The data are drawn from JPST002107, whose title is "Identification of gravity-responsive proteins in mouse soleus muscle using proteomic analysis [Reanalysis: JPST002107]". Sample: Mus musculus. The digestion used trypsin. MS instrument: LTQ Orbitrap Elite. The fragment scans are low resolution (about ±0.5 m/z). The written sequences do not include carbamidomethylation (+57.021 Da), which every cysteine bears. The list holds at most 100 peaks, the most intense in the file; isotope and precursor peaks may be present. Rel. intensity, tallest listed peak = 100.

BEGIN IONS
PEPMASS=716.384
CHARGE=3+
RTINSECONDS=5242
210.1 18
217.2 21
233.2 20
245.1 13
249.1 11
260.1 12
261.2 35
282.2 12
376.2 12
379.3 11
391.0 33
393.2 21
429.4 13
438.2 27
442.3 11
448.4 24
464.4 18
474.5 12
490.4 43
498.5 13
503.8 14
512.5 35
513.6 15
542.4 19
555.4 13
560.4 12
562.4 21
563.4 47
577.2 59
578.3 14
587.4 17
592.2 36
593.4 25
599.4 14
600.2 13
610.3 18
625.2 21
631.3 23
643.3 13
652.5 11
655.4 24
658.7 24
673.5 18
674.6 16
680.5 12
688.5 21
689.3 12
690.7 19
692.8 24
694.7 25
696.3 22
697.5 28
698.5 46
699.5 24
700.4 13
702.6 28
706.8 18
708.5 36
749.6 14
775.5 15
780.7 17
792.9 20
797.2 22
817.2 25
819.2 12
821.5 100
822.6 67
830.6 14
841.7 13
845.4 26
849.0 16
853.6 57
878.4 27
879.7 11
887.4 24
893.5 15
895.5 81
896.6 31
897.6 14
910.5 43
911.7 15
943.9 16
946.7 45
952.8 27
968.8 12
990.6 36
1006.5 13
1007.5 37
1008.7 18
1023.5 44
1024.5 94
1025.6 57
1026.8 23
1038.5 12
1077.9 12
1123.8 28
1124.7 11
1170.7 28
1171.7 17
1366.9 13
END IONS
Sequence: unassigned